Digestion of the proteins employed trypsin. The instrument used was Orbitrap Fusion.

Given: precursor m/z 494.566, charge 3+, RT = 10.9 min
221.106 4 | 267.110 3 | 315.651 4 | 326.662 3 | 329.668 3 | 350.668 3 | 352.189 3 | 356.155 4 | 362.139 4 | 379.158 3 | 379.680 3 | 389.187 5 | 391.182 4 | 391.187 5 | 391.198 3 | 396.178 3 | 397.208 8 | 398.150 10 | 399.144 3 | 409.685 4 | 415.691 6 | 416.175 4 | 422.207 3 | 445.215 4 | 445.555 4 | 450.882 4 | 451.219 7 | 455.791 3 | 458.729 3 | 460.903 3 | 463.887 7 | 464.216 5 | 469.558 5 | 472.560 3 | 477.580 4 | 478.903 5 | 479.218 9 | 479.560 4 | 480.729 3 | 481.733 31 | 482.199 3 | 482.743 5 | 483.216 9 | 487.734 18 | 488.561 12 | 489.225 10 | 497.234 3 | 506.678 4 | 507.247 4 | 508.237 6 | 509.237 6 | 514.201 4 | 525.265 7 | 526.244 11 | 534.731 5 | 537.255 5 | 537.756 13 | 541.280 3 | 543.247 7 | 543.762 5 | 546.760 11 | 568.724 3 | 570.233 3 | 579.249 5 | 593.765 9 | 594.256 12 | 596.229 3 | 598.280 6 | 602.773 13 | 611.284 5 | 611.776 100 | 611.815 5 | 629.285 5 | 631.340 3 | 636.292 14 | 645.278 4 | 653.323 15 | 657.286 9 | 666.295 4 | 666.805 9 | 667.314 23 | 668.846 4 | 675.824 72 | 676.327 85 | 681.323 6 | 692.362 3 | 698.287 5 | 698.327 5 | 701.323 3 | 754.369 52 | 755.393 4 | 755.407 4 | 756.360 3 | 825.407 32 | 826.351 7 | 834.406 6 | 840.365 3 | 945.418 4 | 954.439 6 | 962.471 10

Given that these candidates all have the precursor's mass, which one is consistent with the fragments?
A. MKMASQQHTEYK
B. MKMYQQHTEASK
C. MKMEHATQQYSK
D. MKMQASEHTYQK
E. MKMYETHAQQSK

Answer: C
b and y ions with a match: 3 for A, 3 for B, 13 for C, 3 for D and 3 for E.

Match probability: 0.99
Peak assignments: 267.110 -> internal EH, 356.155 -> b(6)-NH3²⁺, 379.158 -> internal QYS, 389.187 -> internal KME, 391.182 -> b(3), 397.208 -> y(3), 398.150 -> internal MEH, 450.882 -> y(11)³⁺, 451.219 -> y(11)³⁺+i, 479.218 -> b(8)²⁺, 481.733 -> y(8)²⁺, 488.561 -> prec-H2O³⁺, 508.237 -> y(4)-NH3, 525.265 -> y(4), 526.244 -> internal KMEH, 534.731 -> b(9)-NH3²⁺, 537.255 -> y(9)-H2O²⁺, 543.247 -> b(9)²⁺, 602.773 -> y(10)-H2O²⁺, 611.776 -> y(10)²⁺, 629.285 -> a(5), 636.292 -> y(5)-NH3, 653.323 -> y(5), 657.286 -> b(5), 667.314 -> y(11)-NH3²⁺, 675.824 -> y(11)²⁺, 676.327 -> y(11)²⁺+i, 754.369 -> y(6), 825.407 -> y(7), 962.471 -> y(8)